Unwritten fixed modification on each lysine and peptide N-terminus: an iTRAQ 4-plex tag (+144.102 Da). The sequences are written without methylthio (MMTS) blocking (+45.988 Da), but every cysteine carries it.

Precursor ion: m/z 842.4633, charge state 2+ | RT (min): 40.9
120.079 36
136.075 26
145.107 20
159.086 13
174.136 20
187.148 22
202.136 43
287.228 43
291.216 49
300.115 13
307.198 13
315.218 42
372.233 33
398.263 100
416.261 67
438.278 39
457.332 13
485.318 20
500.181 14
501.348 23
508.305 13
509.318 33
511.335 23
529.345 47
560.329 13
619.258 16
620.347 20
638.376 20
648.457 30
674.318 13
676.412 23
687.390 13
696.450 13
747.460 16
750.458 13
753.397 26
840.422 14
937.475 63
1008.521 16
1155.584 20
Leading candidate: GLTIFAPSDEAFK 99%
Elemental formula: C73[13C]6H122N16[15N]2O22 | Calculated mass: 1682.9123 Da | Intensity explained: 52% | Source protein: FAS1 domain-containing protein (COLO4_12576, A0A1R3K0I2) | Precursor neutral mass: 1682.912 Da
Labelled peaks: {"120.079": "F immonium", "174.136": "a1", "291.216": "y1", "315.218": "b2", "416.261": "b3", "438.278": "y2", "509.318": "y3", "511.335": "b4-H2O", "529.345": "b4", "620.347": "y4-H2O", "638.376": "y4", "676.412": "b5", "747.460": "b6", "753.397": "y5", "840.422": "y6", "937.475": "y7", "1008.521": "y8", "1155.584": "y9"}

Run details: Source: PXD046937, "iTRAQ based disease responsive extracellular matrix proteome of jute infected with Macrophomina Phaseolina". The sample comes from Corchorus olitorius. The sample: run type: fraction series; material: seedling extracellular matrix; extract: CaCl2-extracted cell wall proteins; itraq mix: uninfected control (114), Macrophomina phaseolina infected 24 h (115), 48 h (116), 96 h (117); fraction: SCX fraction 3. Protein digestion was performed with trypsin. The data come from TripleTOF 6600.